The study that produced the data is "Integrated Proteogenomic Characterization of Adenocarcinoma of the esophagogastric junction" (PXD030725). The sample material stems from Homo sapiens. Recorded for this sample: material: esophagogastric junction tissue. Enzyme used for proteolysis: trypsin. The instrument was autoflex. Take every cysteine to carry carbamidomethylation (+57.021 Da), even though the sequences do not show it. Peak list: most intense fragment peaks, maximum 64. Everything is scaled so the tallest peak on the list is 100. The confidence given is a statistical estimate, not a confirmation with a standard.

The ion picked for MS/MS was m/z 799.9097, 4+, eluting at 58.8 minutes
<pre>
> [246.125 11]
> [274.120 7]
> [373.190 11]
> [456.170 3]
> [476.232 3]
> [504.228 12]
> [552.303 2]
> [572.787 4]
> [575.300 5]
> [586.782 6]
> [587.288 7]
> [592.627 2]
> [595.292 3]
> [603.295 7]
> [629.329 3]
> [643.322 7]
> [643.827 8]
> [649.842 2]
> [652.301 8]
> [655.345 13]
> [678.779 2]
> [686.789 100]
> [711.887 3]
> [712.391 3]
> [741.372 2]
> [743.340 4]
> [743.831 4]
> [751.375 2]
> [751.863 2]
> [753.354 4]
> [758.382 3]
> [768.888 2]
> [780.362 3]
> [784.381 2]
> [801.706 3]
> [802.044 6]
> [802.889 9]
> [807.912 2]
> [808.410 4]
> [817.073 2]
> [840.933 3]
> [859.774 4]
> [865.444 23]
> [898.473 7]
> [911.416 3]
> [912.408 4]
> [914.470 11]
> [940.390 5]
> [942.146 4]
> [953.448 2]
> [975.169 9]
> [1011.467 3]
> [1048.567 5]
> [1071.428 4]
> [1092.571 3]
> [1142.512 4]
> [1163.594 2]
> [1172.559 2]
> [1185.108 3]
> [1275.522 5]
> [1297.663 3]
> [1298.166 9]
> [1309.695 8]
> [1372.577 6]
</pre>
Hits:
1) CIVMVPQWGTHQTVHLPGQLPQHEYLK	good
Modifications: only the fixed ones | Calculated monoisotopic mass: 3195.6110 Da | Matched intensity: 35% | Backbone bonds with an ion: 10 of 26 | Species: Homo sapiens | Observed mass: 3195.610 Da | Residues whose order the peaks leave open: C1-I2, P6-Q7, W8-T10, H11-H15, P17-L20, P21-H23, E24-K27
Fragment annotation: 246.125 -> a2, 274.120 -> b2, 373.190 -> b3, 476.232 -> a4, 504.228 -> b4, 552.303 -> y4, 575.300 -> a5, 603.295 -> b5, 655.345 -> y11 2+, 711.887 -> y12 2+, 712.391 -> y12 2+ isotope, 865.444 -> y22 3+, 898.473 -> y23 3+, 914.470 -> y7, 942.146 -> y24 3+, 975.169 -> y25 3+, 1172.559 -> b10, 1185.108 -> y20 2+, 1297.663 -> y22 2+, 1309.695 -> y11
Likely interfering peptide: IIPGFMCQGGDFTR, charge 2, m/z 799.87; its peaks: 652.301 -> y6, 780.362 -> y7, 940.390 -> y8, 1071.428 -> y9, 1275.522 -> y11, 1372.577 -> y12